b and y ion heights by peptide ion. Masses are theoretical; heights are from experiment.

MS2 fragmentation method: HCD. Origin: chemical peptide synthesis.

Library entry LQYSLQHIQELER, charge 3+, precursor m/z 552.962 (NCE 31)
175.1190;8.0 "y1",
242.1499;36.0 "b2",
304.1616;3.0 "y2",
405.2133;2.0 "b3",
417.2456;5.0 "y3",
462.7485;16.0 "y7^2",
492.2453;3.0 "b4",
526.7778;8.0 "y8^2",
546.2882;7.0 "y4",
583.3198;12.0 "y9^2",
626.8359;33.0 "y10^2",
674.3468;25.0 "y5",
708.3675;100.0 "y11^2",
772.3968;6.0 "y12^2",
787.4308;20.0 "y6",
870.4468;2.0 "b7",
924.4897;24.0 "y7",
1052.5483;8.0 "y8",
1165.6324;2.0 "y9",
1252.6644;1.0 "y10"

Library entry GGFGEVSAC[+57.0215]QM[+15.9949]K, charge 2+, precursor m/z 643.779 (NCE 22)
147.1128;6.5 "y1",
262.1186;13.0 "b3",
294.1482;7.8 "y2",
319.1401;11.7 "b4",
420.1911;14.3 "y7^2",
422.2068;7.8 "y3",
448.1827;28.6 "b5",
484.7124;1.3 "y8^2",
513.2231;13.0 "y9^2",
547.2511;35.1 "b6",
582.2374;22.1 "y4",
586.7574;23.4 "y10^2",
615.2681;2.6 "y11^2",
634.2831;10.4 "b7",
653.2745;29.9 "y5",
705.3203;5.2 "b8",
740.3066;100.0 "y6",
839.3750;49.3 "y7",
865.3509;2.6 "b9",
968.4176;10.4 "y8",
993.4095;1.3 "b10",
1025.4391;18.2 "y9",
1140.4448;2.6 "b11"

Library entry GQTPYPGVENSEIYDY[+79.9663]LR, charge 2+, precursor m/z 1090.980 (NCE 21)
175.1190;2.0 "y1",
287.1350;6.0 "b3",
531.2327;2.0 "y3",
547.2511;15.0 "b5",
646.2596;6.0 "y4",
800.3937;8.0 "b8",
809.3229;8.0 "y5",
817.8585;30.0 "y13^2",
922.4070;2.0 "y6",
929.4363;2.0 "b9",
947.9166;100.0 "y15^2",
998.4404;32.0 "y16^2",
1259.5538;2.0 "b12",
1372.6379;5.0 "b13",
1381.5671;9.0 "y10",
1634.7098;26.0 "y13"

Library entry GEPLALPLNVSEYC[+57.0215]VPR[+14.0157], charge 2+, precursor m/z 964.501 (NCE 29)
284.1241;4.0 "b3",
286.1874;6.0 "y2",
397.2082;4.0 "b4",
468.2453;25.0 "b5",
581.3293;26.0 "b6",
674.3399;11.0 "y11^2",
708.3497;3.0 "y5",
730.8820;7.0 "y12^2",
837.3923;3.0 "y6",
871.4689;9.0 "y15^2",
924.4244;14.0 "y7",
1023.4928;4.0 "y8",
1137.5358;7.0 "y9",
1250.6198;3.0 "y10",
1347.6726;100.0 "y11",
1460.7566;13.0 "y12",
1531.7937;6.0 "y13"

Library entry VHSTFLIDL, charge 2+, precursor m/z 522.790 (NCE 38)
132.1019;95.0 "y1",
237.1346;81.0 "b2",
247.1288;100.0 "y2",
324.1666;27.0 "b3",
425.2143;15.0 "b4",
572.2827;67.0 "b5",
685.3668;65.0 "b6",
798.4509;3.0 "b7",
913.4778;3.0 "b8"

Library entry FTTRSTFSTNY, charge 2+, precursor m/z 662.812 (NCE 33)
182.0812;53.0 "y1",
249.1234;22.0 "b2",
296.1241;46.0 "y2",
347.6796;6.0 "b6^2",
397.1718;5.0 "y3",
421.2138;7.0 "b7^2",
464.7298;5.0 "b8^2",
488.2302;8.0 "y8^2",
506.2722;22.0 "b4",
593.3042;11.0 "b5",
694.3519;53.0 "b6",
841.4203;100.0 "b7",
928.4523;70.0 "b8",
1029.5000;57.0 "b9",
1076.5007;19.0 "y9",
1143.5430;40.0 "b10",
1177.5483;6.0 "y10"

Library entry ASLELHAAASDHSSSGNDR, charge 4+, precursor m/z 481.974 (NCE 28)
159.0764;29.0 "b2",
175.1190;13.0 "y1",
430.1863;20.0 "y8^2",
461.2103;7.0 "y4",
471.2030;41.0 "y14^3",
487.6997;3.0 "y9^2",
508.8977;37.0 "y15^3",
531.2158;9.0 "y10^2",
545.9167;34.0 "b17^3",
548.2423;15.0 "y5",
551.9119;38.0 "y16^3",
566.7343;15.0 "y11^2",
584.2591;8.0 "b18^3",
589.6066;100.0 "y17^3",
602.2529;37.0 "y12^2",
618.6172;95.0 "y18^3",
635.2744;39.0 "y6",
637.7714;70.0 "y13^2",
651.3461;4.0 "b6",
706.3009;46.0 "y14^2",
722.3064;50.0 "y7",
762.8429;19.0 "y15^2",
793.4203;1.0 "b8",
818.3715;5.0 "b17^2",
827.3642;12.0 "y16^2",
859.3653;7.0 "y8",
1061.4242;3.0 "y10",
1132.4614;2.0 "y11",
1203.4985;3.0 "y12",
1274.5356;1.0 "y13"

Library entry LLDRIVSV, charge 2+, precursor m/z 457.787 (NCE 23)
118.0863;20.0 "y1",
205.1183;94.0 "y2",
227.1754;21.0 "b2",
304.1867;4.0 "y3",
306.1974;3.0 "b5^2",
355.7316;7.0 "b6^2",
399.2476;11.0 "b7^2",
401.2451;1.0 "y7^2",
498.3035;5.0 "b4",
573.3719;4.0 "y5",
611.3875;19.0 "b5",
688.3988;85.0 "y6",
710.4559;100.0 "b6",
797.4880;32.0 "b7",
801.4828;25.0 "y7"

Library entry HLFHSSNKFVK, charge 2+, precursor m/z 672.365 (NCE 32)
147.1128;23.0 "y1",
246.1812;17.0 "y2",
251.1503;100.0 "b2",
393.2496;11.0 "y3",
398.2187;20.0 "b3",
473.7589;9.0 "y8^2",
476.2434;14.0 "b8^2",
521.3446;3.0 "y4",
535.2776;6.0 "b4",
547.2931;6.0 "y9^2",
549.7776;36.0 "b9^2",
599.3118;30.0 "b10^2",
603.8351;14.0 "y10^2",
622.3096;5.0 "b5",
635.3875;2.0 "y5",
722.4196;6.0 "y6",
809.4516;21.0 "y7",
823.3846;5.0 "b7",
946.5105;29.0 "y8",
951.4796;6.0 "b8",
1093.5789;70.0 "y9",
1098.5480;5.0 "b9",
1197.6163;6.0 "b10",
1206.6630;9.0 "y10"